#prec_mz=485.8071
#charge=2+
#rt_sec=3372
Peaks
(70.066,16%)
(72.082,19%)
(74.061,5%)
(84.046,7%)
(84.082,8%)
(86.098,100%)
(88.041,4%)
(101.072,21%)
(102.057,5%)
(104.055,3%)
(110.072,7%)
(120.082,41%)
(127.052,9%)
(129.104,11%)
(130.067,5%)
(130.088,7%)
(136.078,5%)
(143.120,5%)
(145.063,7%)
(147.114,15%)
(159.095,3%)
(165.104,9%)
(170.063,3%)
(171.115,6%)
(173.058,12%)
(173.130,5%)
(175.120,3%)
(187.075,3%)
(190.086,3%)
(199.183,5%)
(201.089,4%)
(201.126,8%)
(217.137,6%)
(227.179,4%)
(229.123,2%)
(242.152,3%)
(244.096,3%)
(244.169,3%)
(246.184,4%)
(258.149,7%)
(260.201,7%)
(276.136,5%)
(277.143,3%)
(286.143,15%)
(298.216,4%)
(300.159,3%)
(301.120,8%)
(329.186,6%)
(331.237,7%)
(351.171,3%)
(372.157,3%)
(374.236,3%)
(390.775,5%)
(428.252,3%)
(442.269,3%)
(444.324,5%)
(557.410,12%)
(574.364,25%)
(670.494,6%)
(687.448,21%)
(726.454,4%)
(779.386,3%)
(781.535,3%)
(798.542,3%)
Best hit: GDQILLAIK
Estimated confidence: very high, 99%
Alternative assignments: none
Molecular formula: C44H79N11O13
Theoretical neutral mass: 969.5859 Da
Precursor mass error: +14.2 ppm
Matched intensity: 44%
Taxon: Homo sapiens
Peptide ends: one end was not made by the enzyme
Marked peaks: 147.114 = y1 +K | 260.201 = y2 +I | 331.237 = y3 +A | 444.324 = y4 +L | 557.410 = y5 +L | 670.494 = y6 +I | 798.542 = y7 +Q | 173.058 = b2 +GD | 301.120 = b3 +Q | 129.104 = y1-H2O | 130.088 = y1-NH3 | 781.535 = y7-NH3 | 145.063 = a2 | 298.216 = int. LLA | 84.046 = immonium Q-NH3 | 84.082 = immonium K-NH3 | 86.098 = immonium L/I | 88.041 = immonium D | 101.072 = immonium Q

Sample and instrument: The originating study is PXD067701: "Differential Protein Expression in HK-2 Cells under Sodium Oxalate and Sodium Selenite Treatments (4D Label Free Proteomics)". Sample: Homo sapiens. The sample: strain: HK-2; material: cells; treatment: sodium oxalate. The peptides result from digestion with trypsin. Instrument: Q Exactive (fragmentation by HCD).